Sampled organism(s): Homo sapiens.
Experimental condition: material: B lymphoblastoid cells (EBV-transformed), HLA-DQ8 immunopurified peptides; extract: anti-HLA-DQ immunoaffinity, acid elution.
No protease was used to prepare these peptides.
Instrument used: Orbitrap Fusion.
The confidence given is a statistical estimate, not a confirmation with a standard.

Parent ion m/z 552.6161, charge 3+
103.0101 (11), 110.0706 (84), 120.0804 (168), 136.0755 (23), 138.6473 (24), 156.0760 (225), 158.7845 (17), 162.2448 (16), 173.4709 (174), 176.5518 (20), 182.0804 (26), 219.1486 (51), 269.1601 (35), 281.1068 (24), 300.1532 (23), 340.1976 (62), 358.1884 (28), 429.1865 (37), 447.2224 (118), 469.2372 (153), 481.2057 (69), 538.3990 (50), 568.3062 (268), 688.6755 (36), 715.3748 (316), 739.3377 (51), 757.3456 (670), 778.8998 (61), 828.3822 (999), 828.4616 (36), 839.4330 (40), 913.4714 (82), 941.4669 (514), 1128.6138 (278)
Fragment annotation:
ion	m/z
b8	828.3822
b7	757.3456
b9	941.4669
y6	715.3748
y5	568.3062
y1	156.0760
immonium F	120.0804
y4	469.2372
internal DALF	447.2224
immonium H	110.0706
a9	913.4714
y3	340.1976
b7-H2O	739.3377
y7	828.4616
y2	269.1601
y6++	358.1884
internal LDA	300.1532
Best candidate: ERLDAGDALFVEAIH - near certain, 99%
Molecular formula: C73H114N20O24
Calculated mass: 1654.8315 Da
Precursor mass error: -3.0 ppm
Backbone bonds with an ion: 8 of 14
Source protein: Phospholipase A1 member A (PLA1A, Q53H76)
Species: Homo sapiens